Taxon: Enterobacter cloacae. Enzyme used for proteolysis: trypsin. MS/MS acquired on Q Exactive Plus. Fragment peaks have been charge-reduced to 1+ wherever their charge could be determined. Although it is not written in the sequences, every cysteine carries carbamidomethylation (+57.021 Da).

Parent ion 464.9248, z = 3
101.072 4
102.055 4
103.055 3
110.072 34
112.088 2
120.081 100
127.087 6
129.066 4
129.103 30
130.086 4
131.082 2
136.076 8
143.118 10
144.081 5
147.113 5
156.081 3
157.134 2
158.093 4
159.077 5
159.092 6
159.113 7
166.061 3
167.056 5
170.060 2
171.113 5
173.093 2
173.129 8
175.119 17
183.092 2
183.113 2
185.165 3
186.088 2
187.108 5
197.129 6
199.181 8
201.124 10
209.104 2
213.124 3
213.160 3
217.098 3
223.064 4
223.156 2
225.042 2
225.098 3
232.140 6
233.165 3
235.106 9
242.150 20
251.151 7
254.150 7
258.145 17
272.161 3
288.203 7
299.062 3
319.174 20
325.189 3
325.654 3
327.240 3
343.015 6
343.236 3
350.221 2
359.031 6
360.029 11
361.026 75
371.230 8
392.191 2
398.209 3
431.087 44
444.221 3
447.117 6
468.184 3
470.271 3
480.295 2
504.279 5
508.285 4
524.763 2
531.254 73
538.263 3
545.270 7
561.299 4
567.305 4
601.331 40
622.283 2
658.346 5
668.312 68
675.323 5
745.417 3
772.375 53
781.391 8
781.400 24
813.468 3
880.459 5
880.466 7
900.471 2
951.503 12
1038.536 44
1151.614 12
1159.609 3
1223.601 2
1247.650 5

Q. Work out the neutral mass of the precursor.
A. 1391.753 Da, found by subtracting 1.00728 from the m/z and multiplying the difference by 3.

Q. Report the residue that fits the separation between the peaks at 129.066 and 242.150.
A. Measured gap 113.084 versus residue mass 113.084: a match to leucine or isoleucine (L/I).

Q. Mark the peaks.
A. a_2 = 101.072; Imm-H = 110.072; Imm-R-NH3 = 112.088; b_2 = 129.066; y_1-NH3 = 158.093; y_1 = 175.119; b_3 = 242.150; int. LSA-H2O = 254.150; int. SAV = 258.145; int. LSA = 272.161; y_3 = 319.174; y_6-H2O++ = 325.654; int. VIH = 350.221; int. GLLS = 371.230; y_5 = 531.254; y_11-H2O++ = 567.305; y_6 = 668.312; y_7 = 781.391; y_8 = 880.466; y_9 = 951.503; y_10 = 1038.536; y_11 = 1151.614

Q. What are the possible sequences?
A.
- AGLLSAVIHPDGSR [99%]

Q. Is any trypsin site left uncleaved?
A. There are none.